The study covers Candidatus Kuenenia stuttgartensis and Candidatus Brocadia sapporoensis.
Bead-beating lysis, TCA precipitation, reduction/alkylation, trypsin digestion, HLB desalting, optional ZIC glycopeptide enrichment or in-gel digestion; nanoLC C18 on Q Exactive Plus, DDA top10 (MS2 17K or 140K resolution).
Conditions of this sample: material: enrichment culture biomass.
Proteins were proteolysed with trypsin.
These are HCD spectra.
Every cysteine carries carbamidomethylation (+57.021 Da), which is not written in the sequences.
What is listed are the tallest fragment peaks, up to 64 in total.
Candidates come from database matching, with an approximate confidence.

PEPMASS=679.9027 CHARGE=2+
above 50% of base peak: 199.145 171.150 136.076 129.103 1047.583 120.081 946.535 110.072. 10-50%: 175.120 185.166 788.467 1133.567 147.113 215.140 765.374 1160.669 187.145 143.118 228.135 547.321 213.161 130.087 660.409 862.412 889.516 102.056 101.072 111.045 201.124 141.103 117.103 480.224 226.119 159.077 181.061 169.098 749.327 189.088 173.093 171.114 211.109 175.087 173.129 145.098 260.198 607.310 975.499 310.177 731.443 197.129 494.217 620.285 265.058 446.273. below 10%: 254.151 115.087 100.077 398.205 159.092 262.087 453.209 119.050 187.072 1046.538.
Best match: VVITGTGAITSLGR(+14.02) 50%
Peak identities:
| m/z | ion |
|---|---|
| 171.150 | a2 |
| 199.145 | b2 |
| 446.273 | y4 |
| 547.321 | y5 |
| 660.409 | y6 |
| 731.443 | y7 |
| 788.467 | y8 |
| 889.516 | y9 |
| 946.535 | y10 |
| 1047.583 | y11 |
| 1160.669 | y12 |